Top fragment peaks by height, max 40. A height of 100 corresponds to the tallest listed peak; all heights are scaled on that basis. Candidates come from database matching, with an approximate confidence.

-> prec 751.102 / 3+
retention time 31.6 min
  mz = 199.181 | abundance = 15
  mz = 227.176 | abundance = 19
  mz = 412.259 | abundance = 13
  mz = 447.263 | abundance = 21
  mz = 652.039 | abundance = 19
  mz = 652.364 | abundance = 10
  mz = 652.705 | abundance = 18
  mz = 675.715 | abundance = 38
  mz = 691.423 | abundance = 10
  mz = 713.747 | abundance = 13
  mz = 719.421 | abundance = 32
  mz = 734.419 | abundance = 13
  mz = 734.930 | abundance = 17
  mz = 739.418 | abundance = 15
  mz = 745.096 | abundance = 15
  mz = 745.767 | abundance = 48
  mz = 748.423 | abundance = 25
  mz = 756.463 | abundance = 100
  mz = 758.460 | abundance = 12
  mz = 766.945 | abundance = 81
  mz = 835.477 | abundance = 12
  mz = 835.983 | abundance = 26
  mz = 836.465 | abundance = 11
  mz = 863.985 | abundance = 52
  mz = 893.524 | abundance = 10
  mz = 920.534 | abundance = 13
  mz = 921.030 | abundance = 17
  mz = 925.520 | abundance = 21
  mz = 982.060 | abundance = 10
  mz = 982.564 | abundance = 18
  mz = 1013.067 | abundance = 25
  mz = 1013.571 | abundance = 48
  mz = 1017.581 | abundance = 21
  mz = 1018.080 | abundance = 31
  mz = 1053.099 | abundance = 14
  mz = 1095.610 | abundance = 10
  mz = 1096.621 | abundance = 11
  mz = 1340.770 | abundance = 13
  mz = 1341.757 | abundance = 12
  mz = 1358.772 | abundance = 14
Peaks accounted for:
y(8)	756.463
y(9)	893.524
y(9)++	447.263
y(11)	1095.610
y(16)++	766.945
y(17)++	835.477
y(18)++	863.985
y(19)++	920.534
y(20)+++	652.039
y(21)++	1013.067
y(21)+++	675.715
b(2)	227.176
b(4)	412.259
b(7)	719.421
b(14)	1358.772
b(15)++	748.423
b(19)++	925.520
b(20)++	982.060
b(21)++	1017.581
b(22)++	1053.099
b(14)-H2O	1340.770
b(14)-NH3	1341.757
b(15)-H2O++	739.418
a(2)	199.181
a(7)	691.423
parent-H2O+++	745.096
y(19)++ isotope	921.030
b(20)++ isotope	982.564
y(21)++ isotope	1013.571
b(21)++ isotope	1018.080
y(11) isotope	1096.621
Match: LLANLGHPAGVITTHPSAVIAAK 0.99
Chemical formula: C102H171N29O28
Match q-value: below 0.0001
Order taken from the database: P8-I12, P16-V19

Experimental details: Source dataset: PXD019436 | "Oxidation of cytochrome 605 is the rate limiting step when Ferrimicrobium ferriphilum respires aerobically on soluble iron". The sample originates from Ferrimicrobium acidiphilum DSM 19497. Sample conditions: strain: DSM 19497; material: cells. The enzyme used for digestion was trypsin. MS2 spectra: HCD, acquired on Orbitrap Fusion.